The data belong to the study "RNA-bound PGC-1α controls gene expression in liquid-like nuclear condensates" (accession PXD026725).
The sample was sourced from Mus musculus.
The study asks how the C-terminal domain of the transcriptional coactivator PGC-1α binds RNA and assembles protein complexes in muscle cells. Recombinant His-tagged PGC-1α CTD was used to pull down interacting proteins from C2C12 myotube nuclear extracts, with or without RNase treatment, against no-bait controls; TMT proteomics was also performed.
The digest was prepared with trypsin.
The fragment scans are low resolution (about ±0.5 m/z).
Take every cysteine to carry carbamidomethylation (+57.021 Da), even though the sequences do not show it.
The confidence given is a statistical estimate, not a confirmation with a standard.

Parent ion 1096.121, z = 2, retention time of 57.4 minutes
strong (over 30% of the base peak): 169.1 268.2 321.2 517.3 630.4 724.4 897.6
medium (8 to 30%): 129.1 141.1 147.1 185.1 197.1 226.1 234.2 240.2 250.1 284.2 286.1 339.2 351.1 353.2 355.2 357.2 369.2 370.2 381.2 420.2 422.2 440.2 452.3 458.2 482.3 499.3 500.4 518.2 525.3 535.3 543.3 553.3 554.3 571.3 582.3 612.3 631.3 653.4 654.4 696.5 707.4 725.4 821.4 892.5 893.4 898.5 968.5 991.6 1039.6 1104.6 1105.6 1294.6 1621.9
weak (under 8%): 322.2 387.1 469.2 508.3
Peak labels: 517.3: y5, 321.2: y3, 897.6: y9, 169.1: b2, 630.4: y6, 518.2: y5 M+1, 440.2: b5-18, 543.3: a6, 898.5: y9 M+1, 499.3: y5-18, 571.3: b6, 1039.6: b10 or y11, 129.1: y1-18, 458.2: b5, 141.1: a2, 968.5: y10, 553.3: b6-18, 339.2: b4-18, 631.3: y6 M+1, 147.1: y1, 696.5: b14^2+, 357.2: b4, 234.2: y2, 420.2: y4, 612.3: y6-18 or b12^2+, 1294.6: b13
Sequence: APSTTIPKENLAAPAVLPVSSK
ID confidence: high
Mods: none
Molecular formula: C98H167N25O31
Matched intensity: 52%
Bond coverage: 13 of 21
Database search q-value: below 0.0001
Precursor neutral mass: 2190.227 Da